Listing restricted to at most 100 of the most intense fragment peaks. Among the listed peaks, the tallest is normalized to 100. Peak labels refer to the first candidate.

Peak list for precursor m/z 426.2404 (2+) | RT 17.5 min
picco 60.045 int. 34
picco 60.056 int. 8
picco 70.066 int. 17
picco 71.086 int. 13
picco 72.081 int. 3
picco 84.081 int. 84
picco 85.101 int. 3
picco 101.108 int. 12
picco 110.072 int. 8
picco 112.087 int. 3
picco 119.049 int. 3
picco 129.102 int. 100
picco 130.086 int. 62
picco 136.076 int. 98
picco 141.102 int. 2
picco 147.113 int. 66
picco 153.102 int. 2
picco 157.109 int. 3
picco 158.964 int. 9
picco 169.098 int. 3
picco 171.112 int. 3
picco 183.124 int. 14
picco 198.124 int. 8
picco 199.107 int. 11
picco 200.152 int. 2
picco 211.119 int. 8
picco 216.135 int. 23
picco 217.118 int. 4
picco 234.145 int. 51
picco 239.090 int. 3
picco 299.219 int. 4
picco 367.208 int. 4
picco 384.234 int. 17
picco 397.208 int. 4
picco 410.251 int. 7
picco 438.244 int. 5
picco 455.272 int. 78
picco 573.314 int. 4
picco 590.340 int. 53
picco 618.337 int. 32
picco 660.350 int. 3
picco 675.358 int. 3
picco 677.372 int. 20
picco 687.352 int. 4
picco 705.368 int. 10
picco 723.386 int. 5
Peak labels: immonium S (60.045) | immonium V (72.081) | immonium K-NH3 (84.081) | immonium K (101.108) | immonium R-NH3 (112.087) | y1-H2O (129.102) | y1-NH3 (130.086) | immonium Y (136.076) | y1 (147.113) | int(AV) (171.112) | a2 (200.152) | b2-NH3 (211.119) | y2-H2O (216.135) | y2-NH3 (217.118) | y2 (234.145) | a3 (299.219) | b4-NH3 (367.208) | b4 (384.234) | y3 (397.208) | b5-NH3 (438.244) | b5 (455.272) | a6 (590.340) | b6 (618.337) | a7 (677.372) | b7-H2O (687.352) | b7 (705.368)
Candidates, best first:
- RAVGAYSK: 98%
Formula: C37H62N12O11 | Calculated monoisotopic mass: 850.4661 Da | Precursor mass error: +0.2 ppm | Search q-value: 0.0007 | Protein match: Protease 1 (P15636) | Taxon: Achromobacter lyticus | Cleavage: one end was not made by the enzyme | Residues the ladder does not order: R1-G4

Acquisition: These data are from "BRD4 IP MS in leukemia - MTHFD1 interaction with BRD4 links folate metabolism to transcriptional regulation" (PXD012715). The sample originates from Homo sapiens. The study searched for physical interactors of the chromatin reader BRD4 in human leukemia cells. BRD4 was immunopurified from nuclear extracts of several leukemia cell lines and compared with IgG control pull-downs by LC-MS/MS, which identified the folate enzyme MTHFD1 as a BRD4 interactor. Sample conditions: material: nuclear extract of leukemia cells; treatment: anti-BRD4 pull-down; extract: BRD4 immunopurification, on-bead digest. Proteins were subjected to digestion with trypsin. Precursors were fragmented using HCD; instrument: Q Exactive.